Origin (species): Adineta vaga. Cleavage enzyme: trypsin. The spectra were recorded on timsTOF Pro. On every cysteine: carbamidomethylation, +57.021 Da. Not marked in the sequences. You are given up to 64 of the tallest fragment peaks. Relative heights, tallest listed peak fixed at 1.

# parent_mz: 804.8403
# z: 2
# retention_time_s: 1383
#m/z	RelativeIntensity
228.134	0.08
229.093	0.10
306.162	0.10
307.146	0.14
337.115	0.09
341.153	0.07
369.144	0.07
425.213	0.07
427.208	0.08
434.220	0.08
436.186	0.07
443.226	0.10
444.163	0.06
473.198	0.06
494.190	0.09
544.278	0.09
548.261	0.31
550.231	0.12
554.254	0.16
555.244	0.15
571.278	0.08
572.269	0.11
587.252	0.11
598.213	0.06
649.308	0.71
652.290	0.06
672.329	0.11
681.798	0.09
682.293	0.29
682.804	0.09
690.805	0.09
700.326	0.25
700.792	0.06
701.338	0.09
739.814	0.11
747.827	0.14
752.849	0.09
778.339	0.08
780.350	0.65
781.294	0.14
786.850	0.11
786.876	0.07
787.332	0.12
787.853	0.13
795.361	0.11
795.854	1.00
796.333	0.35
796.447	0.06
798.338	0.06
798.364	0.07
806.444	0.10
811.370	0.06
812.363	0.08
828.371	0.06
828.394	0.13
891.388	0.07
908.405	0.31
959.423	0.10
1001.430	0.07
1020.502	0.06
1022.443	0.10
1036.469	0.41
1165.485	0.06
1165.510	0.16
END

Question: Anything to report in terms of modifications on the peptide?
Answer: None.

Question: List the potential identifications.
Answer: HAAFCLQCANECK
Probability correct: 0.99
Alternative assignments: none

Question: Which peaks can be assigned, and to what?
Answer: y2 at 307.146, y3 at 436.186, y4 at 550.231, y6 at 781.294, y8 at 1022.443, y11^2+ at 700.792, b4 at 427.208, b6 at 700.326, b10^2+ at 587.252, a6 at 672.329, parent-17^2+ at 796.333

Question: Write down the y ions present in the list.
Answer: y2, y3, y4, y6, y8 and y11.

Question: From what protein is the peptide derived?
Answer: RING-type domain-containing protein (EDS130_LOCUS29643, A0A815CAQ0, Adineta ricciae), residues 146 to 158; number of other genes with the same peptide: 9.

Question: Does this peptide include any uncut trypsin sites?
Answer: Missed cleavages: none.

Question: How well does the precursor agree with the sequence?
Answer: Against the calculated m/z of 804.8394, the error is +1.1 ppm.